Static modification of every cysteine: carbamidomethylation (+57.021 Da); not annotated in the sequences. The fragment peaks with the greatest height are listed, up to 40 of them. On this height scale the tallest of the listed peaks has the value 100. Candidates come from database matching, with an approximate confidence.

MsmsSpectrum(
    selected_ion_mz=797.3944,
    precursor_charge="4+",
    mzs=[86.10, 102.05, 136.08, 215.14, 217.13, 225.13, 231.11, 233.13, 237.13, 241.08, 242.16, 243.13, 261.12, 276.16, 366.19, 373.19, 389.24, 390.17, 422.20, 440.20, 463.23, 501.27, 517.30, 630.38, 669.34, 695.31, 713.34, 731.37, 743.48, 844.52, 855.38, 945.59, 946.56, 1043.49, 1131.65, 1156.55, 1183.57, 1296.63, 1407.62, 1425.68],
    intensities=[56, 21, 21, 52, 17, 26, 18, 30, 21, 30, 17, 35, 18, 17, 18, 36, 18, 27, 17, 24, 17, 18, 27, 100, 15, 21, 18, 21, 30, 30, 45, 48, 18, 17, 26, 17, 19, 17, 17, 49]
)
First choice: ELNTLCSELHVEPFQEEGETTILQLEK (confidence 0.90)
Molecular formula: C138H220N34O50S; Explained intensity: 52%; Bonds covered: 10 of 26; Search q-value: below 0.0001; Precursor neutral mass: 3185.548 Da
Ion assignments:
mz,ion
276.16,y2
389.24,y3
517.30,y4
630.38,y5
743.48,y6
844.52,y7
1131.65,y10
243.13,b2
1296.63,b11
1425.68,b12
713.34,b12²⁺
1043.49,b9-NH3
102.05,a1
215.14,a2
373.19,int PFQ
463.23,int HVEP
86.10,immonium L/I

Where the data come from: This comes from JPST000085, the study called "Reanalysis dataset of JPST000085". Sample organism: Homo sapiens. Digestion was done with trypsin. The instrument in this experiment was TripleTOF 5600.